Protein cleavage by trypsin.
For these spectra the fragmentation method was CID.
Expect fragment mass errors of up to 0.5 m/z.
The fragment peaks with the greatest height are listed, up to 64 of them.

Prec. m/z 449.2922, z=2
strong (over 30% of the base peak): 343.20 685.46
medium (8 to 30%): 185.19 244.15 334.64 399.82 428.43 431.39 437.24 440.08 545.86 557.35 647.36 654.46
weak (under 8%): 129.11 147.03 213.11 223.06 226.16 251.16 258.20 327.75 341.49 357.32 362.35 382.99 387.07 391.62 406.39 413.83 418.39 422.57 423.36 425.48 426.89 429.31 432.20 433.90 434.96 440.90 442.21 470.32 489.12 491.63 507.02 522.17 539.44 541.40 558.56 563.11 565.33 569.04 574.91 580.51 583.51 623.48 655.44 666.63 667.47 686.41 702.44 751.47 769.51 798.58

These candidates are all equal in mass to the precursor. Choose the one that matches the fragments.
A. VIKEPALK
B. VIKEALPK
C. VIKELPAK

Candidate B. Ion matches (b and y): 11 for A, 16 for B and 12 for C.

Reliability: 99%
Peak assignments: {"y2": 244.15, "y3": 357.32, "y4": 428.43, "y5": 557.35, "y6": 685.46, "y6++": 343.20, "y7": 798.58, "y7++": 399.82, "b2": 213.11, "b4": 470.32, "b5": 541.40, "b6": 654.46, "b7": 751.47, "y2-H2O": 226.16, "y5-H2O": 539.44, "y6-H2O": 667.47, "a2": 185.19, "precursor-H2O++": 440.08, "y4 iso1": 429.31, "b6 iso1": 655.44, "y6 iso1": 686.41}